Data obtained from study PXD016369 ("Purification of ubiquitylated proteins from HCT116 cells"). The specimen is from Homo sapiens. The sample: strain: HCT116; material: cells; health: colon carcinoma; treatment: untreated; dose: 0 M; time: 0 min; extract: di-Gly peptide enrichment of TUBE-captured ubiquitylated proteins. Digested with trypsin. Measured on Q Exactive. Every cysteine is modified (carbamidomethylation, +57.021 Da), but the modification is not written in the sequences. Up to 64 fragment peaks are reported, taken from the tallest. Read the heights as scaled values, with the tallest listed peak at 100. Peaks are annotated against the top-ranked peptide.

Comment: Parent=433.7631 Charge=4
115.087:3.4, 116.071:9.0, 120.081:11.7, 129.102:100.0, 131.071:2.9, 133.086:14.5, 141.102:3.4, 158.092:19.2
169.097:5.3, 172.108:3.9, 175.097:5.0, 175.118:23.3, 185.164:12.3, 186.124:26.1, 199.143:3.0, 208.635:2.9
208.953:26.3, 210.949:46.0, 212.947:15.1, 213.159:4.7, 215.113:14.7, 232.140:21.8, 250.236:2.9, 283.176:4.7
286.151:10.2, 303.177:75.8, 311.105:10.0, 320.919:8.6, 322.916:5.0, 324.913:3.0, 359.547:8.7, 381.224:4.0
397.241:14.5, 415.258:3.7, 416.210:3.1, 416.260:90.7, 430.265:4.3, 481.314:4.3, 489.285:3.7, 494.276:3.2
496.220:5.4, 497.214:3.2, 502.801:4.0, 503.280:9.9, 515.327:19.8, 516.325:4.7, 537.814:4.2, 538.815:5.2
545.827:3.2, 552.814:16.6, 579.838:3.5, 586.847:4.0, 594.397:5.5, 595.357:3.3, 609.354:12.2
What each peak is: 175.118 [y1] | 232.140 [y2] | 303.177 [y3] | 416.260 [y4] | 208.635 [y4++] | 515.327 [y5] | 186.124 [b2] | 496.220 [b4] | 503.280 [b9++] | 552.814 [b10++] | 609.354 [b11++] | 158.092 [y1-NH3] | 215.113 [y2-NH3] | 286.151 [y3-NH3] | 169.097 [b2-NH3] | 494.276 [b9-H2O++] | 185.164 [int. VL-CO] | 199.143 [int. VV] | 213.159 [int. VL] | 283.176 [int. KPG] | 311.105 [int. FM(diox)] | 481.314 [int. PGKVV] | 594.397 [int. PGKVVL] | 120.081 [imm(F)]
Likeliest peptide: GKFM(diox)KPGKVVLVLAGR
Conf.: 0.85
Runners-up: none of these, 0.15
Chemical formula: C79H138N22O19S
Explained intensity: 56%
Organism: Homo sapiens
Measured neutral mass: 1731.023 Da